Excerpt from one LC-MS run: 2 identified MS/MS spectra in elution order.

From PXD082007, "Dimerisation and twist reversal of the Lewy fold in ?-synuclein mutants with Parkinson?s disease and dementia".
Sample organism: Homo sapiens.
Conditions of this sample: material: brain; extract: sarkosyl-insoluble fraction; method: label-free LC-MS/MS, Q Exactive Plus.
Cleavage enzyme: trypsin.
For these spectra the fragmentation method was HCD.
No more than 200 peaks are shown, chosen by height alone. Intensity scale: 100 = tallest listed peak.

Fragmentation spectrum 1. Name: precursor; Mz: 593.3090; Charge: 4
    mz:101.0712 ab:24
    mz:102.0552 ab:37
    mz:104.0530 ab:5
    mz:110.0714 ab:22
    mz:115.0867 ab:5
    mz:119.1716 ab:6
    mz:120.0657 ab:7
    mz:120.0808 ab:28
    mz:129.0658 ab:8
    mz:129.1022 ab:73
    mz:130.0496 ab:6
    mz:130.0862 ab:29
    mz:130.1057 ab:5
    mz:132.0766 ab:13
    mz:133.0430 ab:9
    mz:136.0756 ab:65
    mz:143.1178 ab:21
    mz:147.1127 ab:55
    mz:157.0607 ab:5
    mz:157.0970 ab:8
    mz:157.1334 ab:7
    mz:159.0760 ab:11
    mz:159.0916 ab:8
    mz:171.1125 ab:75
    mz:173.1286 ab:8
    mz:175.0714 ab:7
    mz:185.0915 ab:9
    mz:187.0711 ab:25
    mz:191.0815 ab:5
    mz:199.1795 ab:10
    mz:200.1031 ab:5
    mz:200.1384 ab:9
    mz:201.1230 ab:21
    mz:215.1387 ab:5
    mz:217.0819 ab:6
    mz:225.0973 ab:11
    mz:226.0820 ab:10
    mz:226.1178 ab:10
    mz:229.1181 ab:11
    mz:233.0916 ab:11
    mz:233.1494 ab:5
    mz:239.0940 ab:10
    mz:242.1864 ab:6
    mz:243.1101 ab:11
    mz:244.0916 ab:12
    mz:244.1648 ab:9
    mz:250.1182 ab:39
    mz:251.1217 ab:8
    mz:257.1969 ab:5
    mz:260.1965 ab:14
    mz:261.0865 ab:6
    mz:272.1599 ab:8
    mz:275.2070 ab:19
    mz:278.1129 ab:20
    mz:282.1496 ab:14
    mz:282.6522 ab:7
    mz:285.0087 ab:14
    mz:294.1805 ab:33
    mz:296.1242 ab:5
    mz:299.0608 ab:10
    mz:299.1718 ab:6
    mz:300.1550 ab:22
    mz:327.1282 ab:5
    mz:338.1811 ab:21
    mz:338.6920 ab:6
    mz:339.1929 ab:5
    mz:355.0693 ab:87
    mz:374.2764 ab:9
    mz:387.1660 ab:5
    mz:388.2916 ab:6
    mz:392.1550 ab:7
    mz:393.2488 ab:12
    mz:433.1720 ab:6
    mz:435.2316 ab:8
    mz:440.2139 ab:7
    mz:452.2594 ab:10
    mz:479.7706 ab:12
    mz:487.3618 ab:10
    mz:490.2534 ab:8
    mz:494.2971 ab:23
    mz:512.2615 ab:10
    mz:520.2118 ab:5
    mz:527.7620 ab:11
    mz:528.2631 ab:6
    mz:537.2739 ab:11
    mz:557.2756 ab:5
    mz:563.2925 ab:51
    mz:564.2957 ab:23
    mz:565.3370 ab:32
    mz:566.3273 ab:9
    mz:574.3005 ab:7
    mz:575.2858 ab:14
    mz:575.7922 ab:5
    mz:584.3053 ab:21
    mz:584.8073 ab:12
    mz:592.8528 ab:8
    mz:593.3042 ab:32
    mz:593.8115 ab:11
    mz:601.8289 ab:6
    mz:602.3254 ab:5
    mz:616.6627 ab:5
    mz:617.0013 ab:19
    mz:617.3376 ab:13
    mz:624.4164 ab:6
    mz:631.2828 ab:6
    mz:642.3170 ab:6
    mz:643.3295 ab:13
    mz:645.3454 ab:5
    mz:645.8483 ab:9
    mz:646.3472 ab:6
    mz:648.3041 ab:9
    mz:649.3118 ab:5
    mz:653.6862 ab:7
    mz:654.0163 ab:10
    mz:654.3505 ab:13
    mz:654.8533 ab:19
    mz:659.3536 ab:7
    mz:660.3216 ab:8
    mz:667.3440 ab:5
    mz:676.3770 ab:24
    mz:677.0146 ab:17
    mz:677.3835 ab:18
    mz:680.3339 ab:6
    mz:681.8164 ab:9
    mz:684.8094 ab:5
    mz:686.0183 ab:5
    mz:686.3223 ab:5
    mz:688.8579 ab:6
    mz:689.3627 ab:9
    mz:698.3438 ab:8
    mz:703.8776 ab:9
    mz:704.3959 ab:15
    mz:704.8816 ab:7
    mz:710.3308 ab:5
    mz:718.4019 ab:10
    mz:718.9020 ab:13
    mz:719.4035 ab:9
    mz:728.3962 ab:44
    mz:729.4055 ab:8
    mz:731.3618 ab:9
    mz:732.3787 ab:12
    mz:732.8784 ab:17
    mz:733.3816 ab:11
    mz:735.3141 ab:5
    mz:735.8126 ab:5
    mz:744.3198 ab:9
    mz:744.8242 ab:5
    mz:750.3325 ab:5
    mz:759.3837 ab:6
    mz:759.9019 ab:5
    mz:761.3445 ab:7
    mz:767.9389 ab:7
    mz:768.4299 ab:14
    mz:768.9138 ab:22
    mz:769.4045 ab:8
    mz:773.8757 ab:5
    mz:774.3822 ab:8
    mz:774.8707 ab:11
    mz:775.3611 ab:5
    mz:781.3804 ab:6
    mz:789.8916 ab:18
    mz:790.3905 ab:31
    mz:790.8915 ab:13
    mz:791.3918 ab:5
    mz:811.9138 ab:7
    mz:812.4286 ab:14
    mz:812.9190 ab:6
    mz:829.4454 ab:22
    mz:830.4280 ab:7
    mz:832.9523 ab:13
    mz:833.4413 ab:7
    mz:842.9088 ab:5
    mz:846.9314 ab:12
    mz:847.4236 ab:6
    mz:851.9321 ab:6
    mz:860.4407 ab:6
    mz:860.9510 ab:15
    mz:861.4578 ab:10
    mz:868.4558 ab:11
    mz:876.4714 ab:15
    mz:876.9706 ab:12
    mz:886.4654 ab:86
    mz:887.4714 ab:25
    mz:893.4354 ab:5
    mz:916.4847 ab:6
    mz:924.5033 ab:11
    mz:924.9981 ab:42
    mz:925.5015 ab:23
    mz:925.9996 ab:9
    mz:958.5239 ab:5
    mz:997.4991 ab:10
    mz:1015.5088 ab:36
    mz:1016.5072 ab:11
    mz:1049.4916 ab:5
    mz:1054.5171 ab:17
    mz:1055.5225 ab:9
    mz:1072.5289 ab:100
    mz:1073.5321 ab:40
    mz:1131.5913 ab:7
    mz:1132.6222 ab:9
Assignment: HSLPQLLDSSSASQ[Deamidated]EYHIVKK at M+2 (prob. 85%)
Molecular formula: C104H166N28O35 | Share of listed intensity explained: 29% | Measured neutral mass: 2369.207 Da (M+2 peak) | Residues whose order the peaks leave open: H1-S2, S11-A12, S13-Y16
Peak labels:
imm. Q: 101.0712
imm. E: 102.0552
imm. H: 110.0714
y1-H2O: 129.1022
y1-NH3: 130.0862
y1-H2O M+1: 130.1057
imm. Y: 136.0756
y1: 147.1127
b2: 225.0973
y2-H2O: 257.1969
y2: 275.2070
b5²⁺: 282.1496
b5²⁺ M+1: 282.6522
b3: 338.1811
b6²⁺: 338.6920
b6²⁺ M+1: 339.1929
y3: 374.2764
b4: 435.2316
y4: 487.3618
b5: 563.2925
b5 M+1: 564.2957
b11-H2O²⁺: 574.3005
y5: 624.4164
y17³⁺: 645.3454
y11²⁺: 645.8483
y11²⁺ M+1: 646.3472
PQLLDS internal: 654.3505
b6-NH3: 659.3536
b6: 676.3770
b6 M+1: 677.3835
y12²⁺: 689.3627
y13²⁺: 732.8784
y13²⁺ M+1: 733.3816
y14-H2O²⁺: 781.3804
y14²⁺: 790.3905
y14²⁺ M+1: 790.8915
y14²⁺ M+2: 791.3918
y15²⁺: 846.9314
b8-H2O: 886.4654
b8-H2O M+1: 887.4714
y9: 1132.6222

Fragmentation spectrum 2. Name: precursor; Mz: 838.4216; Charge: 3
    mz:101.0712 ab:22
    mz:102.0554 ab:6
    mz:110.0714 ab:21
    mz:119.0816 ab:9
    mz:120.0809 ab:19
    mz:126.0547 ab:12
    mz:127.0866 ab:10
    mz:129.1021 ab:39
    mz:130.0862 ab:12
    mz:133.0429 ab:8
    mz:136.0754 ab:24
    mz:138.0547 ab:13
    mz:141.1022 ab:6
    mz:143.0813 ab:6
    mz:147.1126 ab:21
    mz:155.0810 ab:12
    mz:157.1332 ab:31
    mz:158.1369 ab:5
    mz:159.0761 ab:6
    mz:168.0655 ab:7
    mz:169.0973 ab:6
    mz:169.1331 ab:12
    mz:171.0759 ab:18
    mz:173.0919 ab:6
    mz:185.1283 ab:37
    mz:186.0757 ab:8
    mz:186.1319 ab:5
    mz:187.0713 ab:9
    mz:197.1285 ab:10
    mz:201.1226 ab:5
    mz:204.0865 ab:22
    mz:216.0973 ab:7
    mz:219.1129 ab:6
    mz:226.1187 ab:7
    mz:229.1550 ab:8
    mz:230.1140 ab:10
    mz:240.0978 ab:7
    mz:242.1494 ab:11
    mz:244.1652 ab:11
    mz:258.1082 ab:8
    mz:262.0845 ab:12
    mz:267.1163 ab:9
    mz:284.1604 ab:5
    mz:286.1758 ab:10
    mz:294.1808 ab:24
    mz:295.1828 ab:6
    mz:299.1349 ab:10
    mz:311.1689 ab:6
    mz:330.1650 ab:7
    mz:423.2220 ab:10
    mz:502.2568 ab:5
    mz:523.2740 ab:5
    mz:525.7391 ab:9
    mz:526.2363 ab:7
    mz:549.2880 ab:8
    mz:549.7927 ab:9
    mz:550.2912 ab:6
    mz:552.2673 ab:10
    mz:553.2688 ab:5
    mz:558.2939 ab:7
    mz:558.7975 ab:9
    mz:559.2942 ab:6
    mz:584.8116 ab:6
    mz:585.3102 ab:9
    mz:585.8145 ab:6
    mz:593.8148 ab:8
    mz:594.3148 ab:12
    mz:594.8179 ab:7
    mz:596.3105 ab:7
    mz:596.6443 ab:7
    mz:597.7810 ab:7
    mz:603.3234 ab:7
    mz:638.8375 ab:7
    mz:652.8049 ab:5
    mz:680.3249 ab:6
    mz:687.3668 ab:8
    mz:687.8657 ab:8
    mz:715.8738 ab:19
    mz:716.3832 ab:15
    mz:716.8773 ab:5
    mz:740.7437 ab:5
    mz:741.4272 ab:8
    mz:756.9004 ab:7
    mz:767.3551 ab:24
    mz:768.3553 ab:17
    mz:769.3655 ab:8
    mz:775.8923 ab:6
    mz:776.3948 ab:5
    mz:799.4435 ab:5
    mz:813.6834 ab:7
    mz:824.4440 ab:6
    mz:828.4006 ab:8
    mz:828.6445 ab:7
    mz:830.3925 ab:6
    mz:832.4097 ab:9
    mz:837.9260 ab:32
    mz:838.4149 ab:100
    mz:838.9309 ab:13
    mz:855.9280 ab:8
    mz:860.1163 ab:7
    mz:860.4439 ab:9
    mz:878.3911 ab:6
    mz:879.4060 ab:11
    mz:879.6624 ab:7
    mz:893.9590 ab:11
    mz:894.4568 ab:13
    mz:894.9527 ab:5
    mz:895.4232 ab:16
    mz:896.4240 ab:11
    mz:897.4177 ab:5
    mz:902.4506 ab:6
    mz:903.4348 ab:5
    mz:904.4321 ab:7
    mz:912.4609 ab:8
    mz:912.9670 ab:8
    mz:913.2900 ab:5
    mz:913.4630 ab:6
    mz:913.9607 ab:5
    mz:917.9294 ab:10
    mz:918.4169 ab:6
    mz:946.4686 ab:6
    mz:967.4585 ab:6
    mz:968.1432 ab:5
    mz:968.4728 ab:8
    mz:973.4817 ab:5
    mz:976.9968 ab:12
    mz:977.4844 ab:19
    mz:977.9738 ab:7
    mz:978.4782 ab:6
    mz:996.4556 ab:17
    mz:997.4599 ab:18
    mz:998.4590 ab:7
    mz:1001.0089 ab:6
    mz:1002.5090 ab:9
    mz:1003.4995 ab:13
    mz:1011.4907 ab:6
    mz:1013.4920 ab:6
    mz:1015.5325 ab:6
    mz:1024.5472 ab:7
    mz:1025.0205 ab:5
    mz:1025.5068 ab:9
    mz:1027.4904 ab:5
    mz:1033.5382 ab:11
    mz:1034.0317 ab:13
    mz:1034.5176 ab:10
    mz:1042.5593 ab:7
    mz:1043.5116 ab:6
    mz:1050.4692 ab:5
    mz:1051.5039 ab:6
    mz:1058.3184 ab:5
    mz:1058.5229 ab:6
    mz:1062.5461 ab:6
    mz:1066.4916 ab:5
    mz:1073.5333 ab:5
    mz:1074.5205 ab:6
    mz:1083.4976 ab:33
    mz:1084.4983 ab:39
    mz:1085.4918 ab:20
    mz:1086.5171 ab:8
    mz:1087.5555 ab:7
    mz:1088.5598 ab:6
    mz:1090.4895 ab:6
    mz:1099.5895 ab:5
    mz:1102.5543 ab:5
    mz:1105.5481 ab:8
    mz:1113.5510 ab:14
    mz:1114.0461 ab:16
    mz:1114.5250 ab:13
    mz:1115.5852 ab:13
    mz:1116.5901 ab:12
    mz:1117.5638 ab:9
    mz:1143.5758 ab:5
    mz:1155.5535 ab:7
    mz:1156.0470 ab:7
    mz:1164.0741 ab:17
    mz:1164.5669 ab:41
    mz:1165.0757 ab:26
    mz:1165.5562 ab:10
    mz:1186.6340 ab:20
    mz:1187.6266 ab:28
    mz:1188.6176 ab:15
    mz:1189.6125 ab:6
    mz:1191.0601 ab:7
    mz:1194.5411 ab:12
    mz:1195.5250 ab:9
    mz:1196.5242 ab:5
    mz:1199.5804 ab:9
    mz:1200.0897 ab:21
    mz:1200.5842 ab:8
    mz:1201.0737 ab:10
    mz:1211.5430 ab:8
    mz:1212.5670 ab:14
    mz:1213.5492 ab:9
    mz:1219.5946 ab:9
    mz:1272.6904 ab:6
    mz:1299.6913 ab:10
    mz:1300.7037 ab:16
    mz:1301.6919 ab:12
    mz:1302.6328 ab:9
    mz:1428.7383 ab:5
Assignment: IATC[Carbamidomethyl]LELRSAALQ[Deamidated]STQSQEEFK at M+2 (prob. 85%)
Molecular formula: C106H175N29O39S | Share of listed intensity explained: 44% | Measured neutral mass: 2512.243 Da (M+2 peak) | Residues whose order the peaks leave open: R8-A10
Peak labels:
imm. Q: 101.0712
imm. E: 102.0554
imm. F: 120.0809
y1-H2O: 129.1021
y1-NH3: 130.0862
imm. C(cam): 133.0429
y1: 147.1126
a2: 157.1332
a2 M+1: 158.1369
b2: 185.1283
b2 M+1: 186.1319
SAA internal: 230.1140
b3: 286.1758
y2: 294.1808
y2 M+1: 295.1828
LQ[Deamidated]S internal: 330.1650
y3: 423.2220
b10-H2O²⁺: 549.2880
b10-NH3²⁺: 549.7927
b10-NH3²⁺ M+1: 550.2912
y4: 552.2673
y4 M+1: 553.2688
b10²⁺: 558.2939
b10²⁺ M+1: 558.7975
b10²⁺ M+2: 559.2942
b11-H2O²⁺: 584.8116
b11-NH3²⁺: 585.3102
b11-NH3²⁺ M+1: 585.8145
b11²⁺: 593.8148
b11²⁺ M+1: 594.3148
b11²⁺ M+2: 594.8179
y5: 680.3249
y6: 767.3551
y6 M+1: 768.3553
y6 M+2: 769.3655
y15²⁺: 855.9280
y7-NH3: 878.3911
y7: 895.4232
y7 M+1: 896.4240
y16²⁺: 912.4609
y16²⁺ M+1: 912.9670
y16²⁺ M+2: 913.4630
y16²⁺ M+3: 913.9607
y17²⁺: 976.9968
y8: 996.4556
y8 M+1: 997.4599
y8 M+2: 998.4590
y18-NH3²⁺: 1025.0205
y18²⁺: 1033.5382
y18²⁺ M+1: 1034.0317
y9: 1083.4976
y9 M+1: 1084.4983
y19²⁺: 1113.5510
y19²⁺ M+1: 1114.0461
b10: 1115.5852
b10 M+1: 1116.5901
y20-NH3²⁺: 1155.5535
y20-NH3²⁺ M+1: 1156.0470
y20²⁺: 1164.0741
y20²⁺ M+1: 1164.5669
y20²⁺ M+2: 1165.0757
b11: 1186.6340
y21-NH3²⁺: 1191.0601
y10-H2O: 1194.5411
y10-NH3: 1195.5250
y10-NH3 M+1: 1196.5242
y21²⁺: 1199.5804
y21²⁺ M+1: 1200.0897
y21²⁺ M+2: 1200.5842
b12: 1299.6913
b12 M+1: 1300.7037
b13: 1428.7383